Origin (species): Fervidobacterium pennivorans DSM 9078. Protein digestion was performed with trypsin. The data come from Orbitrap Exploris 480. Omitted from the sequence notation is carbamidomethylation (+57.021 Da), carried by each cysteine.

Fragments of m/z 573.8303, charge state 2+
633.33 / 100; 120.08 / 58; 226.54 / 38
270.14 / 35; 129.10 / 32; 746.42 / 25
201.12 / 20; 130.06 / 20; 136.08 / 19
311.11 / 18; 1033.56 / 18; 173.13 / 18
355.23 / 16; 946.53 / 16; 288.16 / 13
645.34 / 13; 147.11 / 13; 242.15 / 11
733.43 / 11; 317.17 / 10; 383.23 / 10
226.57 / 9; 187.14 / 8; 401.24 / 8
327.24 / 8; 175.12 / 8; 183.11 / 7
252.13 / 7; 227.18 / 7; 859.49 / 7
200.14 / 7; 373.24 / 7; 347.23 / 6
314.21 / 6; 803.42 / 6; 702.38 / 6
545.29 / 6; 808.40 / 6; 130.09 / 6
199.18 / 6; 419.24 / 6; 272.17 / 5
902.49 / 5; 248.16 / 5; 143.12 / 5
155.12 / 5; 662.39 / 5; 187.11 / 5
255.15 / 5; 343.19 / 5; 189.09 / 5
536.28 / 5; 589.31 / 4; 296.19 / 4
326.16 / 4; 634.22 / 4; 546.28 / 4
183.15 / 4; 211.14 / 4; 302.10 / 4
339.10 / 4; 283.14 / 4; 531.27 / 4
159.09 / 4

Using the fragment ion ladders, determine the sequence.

Neutral precursor mass: 1145.646 Da, from m/z 573.8303 at charge 2+.

y series, reading in from the C-terminus, initial value water plus a proton (19.018):
y1 175.12: +156.10 = R
y2 272.17: +97.05 = P
y4 536.28: +264.11 = tentatively T + Y, order unknown
y5 633.33: +97.05 = P
y6 746.42: +113.09 = L/I
y8 946.53: +200.11 = tentatively L/I + S, or T + V, order unknown
y9 1033.56: +87.03 = S
Delta mass, final y ion to intact peptide (MH+): 113.09 = L/I

b series, read from the N-terminus, starting from a proton (1.007):
b2 201.12: +200.11 = tentatively L/I + S, or T + V, order unknown
b3 288.16: +87.04 = S
b4 401.24: +113.08 = L/I

These singly charged ions give only part of the sequence: LSSLLP[264.11 Da]PR. I and L are not distinguished.

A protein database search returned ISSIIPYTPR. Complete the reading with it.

The gap of 264.11 is YT, calculated 264.111.
Total: 1145.644 Da calculated, 1145.646 Da from the precursor.

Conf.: 99%
Assigned peaks:
- y5, 633.33
- b3-H2O, 270.14
- y6, 746.42
- b2, 201.12
- Y immonium, 136.08
- y9, 1033.56
- a2, 173.13
- y8, 946.53
- b3, 288.16
- y5++, 317.17
- b4-H2O, 383.23
- b4, 401.24
- y1, 175.12
- b2-H2O, 183.11
- int II, 227.18
- a4, 373.24
- int SII, 314.21
- int II-CO, 199.18
- y2, 272.17
- y2-NH3, 255.15
- y4, 536.28
- int SII-H2O, 296.19
- int IP-CO, 183.15
- int IP, 211.14